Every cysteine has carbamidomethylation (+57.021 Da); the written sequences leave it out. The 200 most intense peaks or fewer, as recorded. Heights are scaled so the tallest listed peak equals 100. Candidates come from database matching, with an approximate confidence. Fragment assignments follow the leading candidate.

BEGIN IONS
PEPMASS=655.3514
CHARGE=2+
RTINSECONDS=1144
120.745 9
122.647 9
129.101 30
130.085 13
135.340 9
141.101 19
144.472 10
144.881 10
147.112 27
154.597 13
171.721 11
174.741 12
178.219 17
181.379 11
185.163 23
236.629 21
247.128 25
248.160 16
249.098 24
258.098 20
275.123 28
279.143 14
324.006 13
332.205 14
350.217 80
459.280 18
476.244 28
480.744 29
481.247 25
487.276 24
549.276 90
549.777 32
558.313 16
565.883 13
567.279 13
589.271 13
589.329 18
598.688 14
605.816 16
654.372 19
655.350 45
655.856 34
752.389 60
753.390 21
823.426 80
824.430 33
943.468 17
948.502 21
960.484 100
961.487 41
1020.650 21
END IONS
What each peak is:
y1 +K	147.112
y2 +T	248.160
y4 +NN	476.244
y5 +L	589.329
y6 +Y	752.389
y7 +A	823.426
y8 +H	960.484
y8(2+)	480.744
y9(2+) +H	549.276
y10(2+) +I	605.816
b3 +VIH	350.217
b4 +H	487.276
b5 +A	558.313
b8 +YLN	948.502
y1-18	129.101
y1-17	130.085
b3-18	332.205
a2	185.163
a4	459.280
precursor(2+)	655.350
int. HH-28	247.128
int. HH	275.123
y8(2+) M+1	481.247
y9(2+) M+1	549.777
precursor(2+) M+1	655.856
y6 M+1	753.390
y7 M+1	824.430
y8 M+1	961.487
ID: VIHHAYLNNTK (prob. 0.99)
Theoretical neutral mass: 1308.6939 Da; Error: -4.3 ppm; Backbone bonds with an ion: 10 of 10; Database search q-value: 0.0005; Protein's organism: Flavobacterium johnsoniae; Observed mass: 1308.688 Da; Termini: one end was not made by the enzyme; Stretches of unproven order: none

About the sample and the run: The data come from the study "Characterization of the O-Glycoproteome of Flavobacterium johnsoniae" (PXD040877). Species sampled: Flavobacterium johnsoniae UW101. Recorded for this sample: strain: UW101; material: soluble fraction; extract: SDS-PAGE gel bands, trypsin digest. Digestion: trypsin. Spectrometer: Orbitrap Fusion Lumos.